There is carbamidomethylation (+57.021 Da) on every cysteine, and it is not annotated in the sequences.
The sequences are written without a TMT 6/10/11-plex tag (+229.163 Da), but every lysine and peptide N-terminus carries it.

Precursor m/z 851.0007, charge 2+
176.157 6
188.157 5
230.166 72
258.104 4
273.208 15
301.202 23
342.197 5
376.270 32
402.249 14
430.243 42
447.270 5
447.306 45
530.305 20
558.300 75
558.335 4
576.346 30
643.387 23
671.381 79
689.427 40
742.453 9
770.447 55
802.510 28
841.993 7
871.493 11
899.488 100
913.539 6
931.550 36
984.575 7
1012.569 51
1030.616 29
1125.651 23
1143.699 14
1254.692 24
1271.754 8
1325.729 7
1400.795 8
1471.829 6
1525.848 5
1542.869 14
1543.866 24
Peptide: AEQLVEILEAK
Probability: 0.99
Not ruled out: none
Precursor mass error: -15.1 ppm | Matched intensity: 94% | Cleavages seen: 10 of 10 | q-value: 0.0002 | Protein: Cholesterol 24-hydroxylase (Cyp46a1, Q9WVK8) | Position in protein: 161-171 | Organism: Mus musculus
Peaks accounted for:
230.17  intact tag
258.10  EQ internal
273.21  a1
301.20  b1
342.20  LVE internal
376.27  y1
402.25  a2
430.24  b2
447.31  y2
530.31  a3
558.30  b3
558.34  y3-H2O
576.35  y3
643.39  a4
671.38  b4
689.43  y4
742.45  a5
770.45  b5
802.51  y5
841.99  prec-H2O++
871.49  a6
899.49  b6
913.54  y6-H2O
931.55  y6
984.58  a7
1012.57  b7
1030.62  y7
1125.65  b8
1143.70  y8
1254.69  b9
1271.75  y9
1325.73  b10
1400.80  y10

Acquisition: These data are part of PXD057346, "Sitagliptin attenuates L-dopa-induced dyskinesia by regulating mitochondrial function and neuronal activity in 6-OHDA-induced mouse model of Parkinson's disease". The sample originates from Mus musculus. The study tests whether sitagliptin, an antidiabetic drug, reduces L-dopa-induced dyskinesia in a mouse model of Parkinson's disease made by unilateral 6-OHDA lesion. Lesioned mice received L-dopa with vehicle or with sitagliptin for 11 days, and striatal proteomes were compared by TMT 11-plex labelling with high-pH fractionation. Sample conditions: run type: fraction series; material: striatum; mixed conditions: vehicle + L-dopa and sitagliptin + L-dopa; fraction: fraction 03. Digested with trypsin. The instrument was Orbitrap Exploris 240, and the fragmentation method was HCD.